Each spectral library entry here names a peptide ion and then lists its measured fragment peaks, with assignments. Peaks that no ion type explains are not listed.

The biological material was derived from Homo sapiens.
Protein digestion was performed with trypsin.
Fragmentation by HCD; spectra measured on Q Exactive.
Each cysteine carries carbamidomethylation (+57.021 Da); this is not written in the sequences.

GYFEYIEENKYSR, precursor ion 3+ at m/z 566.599
120.081, 70.36 <imm(F)>
136.076, 100.00 <imm(Y)>
158.092, 1.31 <y1-NH3>
175.119, 7.42 <y1>
193.097, 74.17 <a2>
215.140, 3.41 <int IE-CO>
221.092, 6.52 <b2>
243.132, 2.28 <int IE>
249.124, 27.95 <int FE-CO>
249.160, 19.71 <int YI-CO>
262.152, 8.95 <y2>
265.119, 16.99 <int EY-CO>
275.103, 1.53 <int EY-H2O>
277.119, 30.20 <int FE>
277.154, 4.00 <int YI>
293.113, 9.24 <int EY>
334.178, 1.07 <y5^2>
368.161, 1.45 <b3>
372.178, 1.18 <int IEE>
388.190, 1.40 <int EYI-H2O>
406.199, 1.45 <int EYI>
425.216, 15.03 <y3>
440.184, 5.92 <int YFE>
454.219, 9.65 <y7-H2O^2>
463.224, 1.29 <y7^2>
463.726, 1.36 <y7^2 M+1>
486.217, 1.06 <int IEEN>
519.764, 5.81 <y8^2>
536.286, 1.58 <y4-NH3>
553.312, 9.41 <y4>
601.297, 5.73 <y9^2>
650.325, 3.48 <y5-NH3>
656.816, 3.65 <y10-H2O^2>
665.824, 3.49 <y10^2>
667.354, 15.89 <y5>
778.388, 1.59 <y6-H2O>
796.395, 21.94 <y6>
907.422, 7.06 <y7-H2O>
908.413, 8.15 <y7-NH3>
925.438, 51.95 <y7>
1021.496, 2.61 <y8-NH3>
1038.520, 22.53 <y8>
1201.587, 12.85 <y9>
1330.629, 1.38 <y10>
Match probability: 99%

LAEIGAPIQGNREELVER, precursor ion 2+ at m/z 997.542
157.134, 25.42 <a2>
175.119, 100.00 <y1>
183.150, 21.82 <int PI-CO>
185.129, 53.34 <b2>
201.087, 11.99 <int AE>
211.144, 10.34 <int PI>
242.150, 13.12 <int IQ>
287.135, 10.29 <y2-NH3>
304.162, 12.69 <y2>
314.171, 76.54 <b3>
339.204, 14.77 <int PIQ>
371.193, 20.39 <int AEIG>
403.230, 9.53 <y3>
466.264, 7.17 <b5-H2O>
484.278, 11.51 <b5>
516.316, 34.99 <y4>
527.318, 8.88 <a6>
555.313, 11.14 <b6>
645.357, 28.63 <y5>
711.875, 16.97 <y12-NH3^2>
720.382, 30.86 <y12^2>
755.907, 10.91 <y13^2>
756.398, 19.97 <y6-H2O>
774.396, 15.83 <y6>
784.417, 18.89 <y14^2>
840.955, 74.45 <y15^2>
905.485, 7.57 <y16^2>
940.996, 11.56 <y17^2>
988.540, 17.10 <prec-H2O^2>
989.028, 60.32 <prec-NH3^2>
1084.542, 35.78 <y9-NH3>
1212.586, 19.47 <y10-NH3>
1321.716, 7.43 <a13>
1325.692, 8.32 <y11-NH3>
1349.716, 8.36 <b13>
1422.735, 65.69 <y12-NH3>
1439.750, 12.51 <y12>
1450.765, 8.61 <a14>
1478.760, 15.79 <b14>
1493.780, 8.79 <y13-NH3>
1550.798, 30.44 <y14-NH3>
1791.953, 17.61 <y16-H2O>
1819.955, 32.87 <b17>
Match probability: 99%